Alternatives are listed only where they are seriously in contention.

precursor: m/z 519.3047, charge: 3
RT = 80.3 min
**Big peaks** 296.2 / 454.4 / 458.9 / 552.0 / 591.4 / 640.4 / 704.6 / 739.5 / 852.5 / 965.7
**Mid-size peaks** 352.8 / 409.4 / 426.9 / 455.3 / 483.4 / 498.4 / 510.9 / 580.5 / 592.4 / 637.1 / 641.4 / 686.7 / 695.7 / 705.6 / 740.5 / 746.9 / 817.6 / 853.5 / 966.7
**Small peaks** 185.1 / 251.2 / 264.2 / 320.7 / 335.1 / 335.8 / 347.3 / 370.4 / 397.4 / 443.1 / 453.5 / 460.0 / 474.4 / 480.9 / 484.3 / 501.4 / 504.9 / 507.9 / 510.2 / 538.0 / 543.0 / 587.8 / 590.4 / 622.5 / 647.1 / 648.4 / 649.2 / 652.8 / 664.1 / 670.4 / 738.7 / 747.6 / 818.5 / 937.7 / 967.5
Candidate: R(+10.01)PFNDVLLHGLVR(+10.01)
Probability: 99%
Other candidates: none
Mods: a heavy SILAC label on R1 and a heavy SILAC label on R13
Molecular formula: C58[13C]12H114N14[15N]8O17
Monoisotopic mass: 1554.8898 Da
Intensity explained: 81%
Precursor neutral mass: 1554.892 Da
Order not fixed by the main ion series: F3-D5, V12-R13
What each peak is: y3 +LVR(+10.01) 397.4, y4 +G 454.4, y5 +H 591.4, y5(2+) 296.2, y6 +L 704.6, y6(2+) 352.8, y7 +L 817.6, y7(2+) 409.4, y8(2+) +V 458.9, y11(2+) +FND 647.1, y12(2+) +P 695.7, b2 +R(+10.01)P 264.2, b5 +FND 640.4, b5(2+) 320.7, b6 +V 739.5, b6(2+) 370.4, b7 +L 852.5, b7(2+) 426.9, b8 +L 965.7, b8(2+) 483.4, b9(2+) +H 552.0, b10(2+) +G 580.5, b11(2+) +L 637.1, b12(2+) or y12-H2O(2+) 686.7, y4 M+1 455.3, y5 M+1 592.4, b5 M+1 641.4, y6 M+1 705.6, b6 M+1 740.5, y7 M+1 818.5, b7 M+1 853.5, b8 M+1 966.7

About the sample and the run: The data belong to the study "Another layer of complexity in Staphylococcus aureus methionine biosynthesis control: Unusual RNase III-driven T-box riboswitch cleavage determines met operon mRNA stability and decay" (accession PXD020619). Biological source: Staphylococcus aureus subsp. aureus str. Newman. Protease used: trypsin. Dissociation method: CID. MS2 resolution: low (0.5 m/z tolerance).